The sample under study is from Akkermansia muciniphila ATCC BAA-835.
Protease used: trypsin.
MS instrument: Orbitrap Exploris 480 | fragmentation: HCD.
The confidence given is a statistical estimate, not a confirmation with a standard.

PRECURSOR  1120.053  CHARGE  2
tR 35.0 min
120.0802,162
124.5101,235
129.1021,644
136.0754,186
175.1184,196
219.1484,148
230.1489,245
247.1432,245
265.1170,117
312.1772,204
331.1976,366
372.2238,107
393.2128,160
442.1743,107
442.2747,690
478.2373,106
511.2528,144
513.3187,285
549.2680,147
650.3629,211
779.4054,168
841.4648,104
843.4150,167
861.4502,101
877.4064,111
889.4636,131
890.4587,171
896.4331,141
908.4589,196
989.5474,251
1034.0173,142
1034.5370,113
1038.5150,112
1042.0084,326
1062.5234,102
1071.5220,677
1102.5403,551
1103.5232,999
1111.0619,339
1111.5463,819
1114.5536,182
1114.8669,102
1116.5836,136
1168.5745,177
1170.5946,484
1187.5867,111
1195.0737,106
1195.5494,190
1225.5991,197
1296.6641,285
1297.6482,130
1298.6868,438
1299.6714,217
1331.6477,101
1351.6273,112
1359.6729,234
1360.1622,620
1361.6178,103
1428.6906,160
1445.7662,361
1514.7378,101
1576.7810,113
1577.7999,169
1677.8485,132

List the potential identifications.
GVSGFNTMFKVYEEHAPLGR, 0.99

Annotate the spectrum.
* 175.1184 = y1
* 442.2747 = y4
* 513.3187 = y5
* 650.3629 = y6
* 779.4054 = y7
* 908.4589 = y8
* 1071.5220 = y9
* 1170.5946 = y10
* 1298.6868 = y11
* 1445.7662 = y12
* 1576.7810 = y13
* 1677.8485 = y14
* 896.4331 = y15²⁺
* 1042.0084 = y18²⁺
* 1168.5745 = b11
* 1331.6477 = b12
* 890.4587 = y8-H2O
* 129.1021 = a2
* 1111.0619 = prec-H2O²⁺
* 1111.5463 = prec-NH3²⁺
* 120.0802 = imm F
* 136.0754 = imm Y

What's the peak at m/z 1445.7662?
The annotation at m/z 1445.7662 is y12, which stands for the last 12 residues (FKVYEEHAPLGR), charge 1+.

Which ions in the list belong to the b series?
b11 and b12.

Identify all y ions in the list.
y1, y4, y5, y6, y7, y8, y9, y10, y11, y12, y13, y14, y15 and y18.